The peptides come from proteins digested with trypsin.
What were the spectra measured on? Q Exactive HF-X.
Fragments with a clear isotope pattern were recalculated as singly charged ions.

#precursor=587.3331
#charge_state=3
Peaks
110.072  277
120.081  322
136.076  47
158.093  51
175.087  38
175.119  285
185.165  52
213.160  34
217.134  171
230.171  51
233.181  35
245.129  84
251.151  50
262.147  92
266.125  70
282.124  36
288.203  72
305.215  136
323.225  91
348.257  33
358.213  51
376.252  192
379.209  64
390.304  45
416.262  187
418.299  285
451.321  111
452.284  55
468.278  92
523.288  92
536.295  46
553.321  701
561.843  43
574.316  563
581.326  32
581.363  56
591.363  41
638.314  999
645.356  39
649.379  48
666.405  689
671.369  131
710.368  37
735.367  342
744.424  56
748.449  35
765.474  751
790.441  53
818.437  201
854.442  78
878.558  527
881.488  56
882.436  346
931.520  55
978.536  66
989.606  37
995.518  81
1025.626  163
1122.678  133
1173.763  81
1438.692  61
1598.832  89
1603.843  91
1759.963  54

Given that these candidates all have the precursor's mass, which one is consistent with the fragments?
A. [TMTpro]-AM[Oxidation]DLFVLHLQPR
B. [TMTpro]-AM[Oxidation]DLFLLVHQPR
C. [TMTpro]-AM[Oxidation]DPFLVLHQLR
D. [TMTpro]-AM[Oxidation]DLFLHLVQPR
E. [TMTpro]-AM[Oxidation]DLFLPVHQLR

Answer C: [TMTpro]-AM[Oxidation]DPFLVLHQLR.

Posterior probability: 0.99
Assigned peaks:
b3+	638.314
y6+	765.474
y4+	553.321
y5+	666.405
b3-CH4SO+	574.316
y7+	878.558
b5+	882.436
b4+	735.367
immonium F	120.081
y1+	175.119
immonium H	110.072
b5-CH4SO+	818.437
b1+	376.252
y3+	416.262
internal-PF-CO	217.134
y8+	1025.626
whole tag	305.215
y9+	1122.678
b4-CH4SO+	671.369
b2+	523.288
internal-PF	245.129
b6+	995.518
a5+	854.442
y2+	288.203
internal-HQ	266.125
internal-LHQ	379.209
b6-CH4SO+	931.520
internal-LV-CO	185.165
y1-NH3+	158.093
internal-PFL	358.213
internal-LH	251.151
y5-NH3+	649.379
y4-NH3+	536.295
y9++	561.843
y6-NH3+	748.449
internal-LV	213.160
a1+	348.257
p-H2O+++	581.326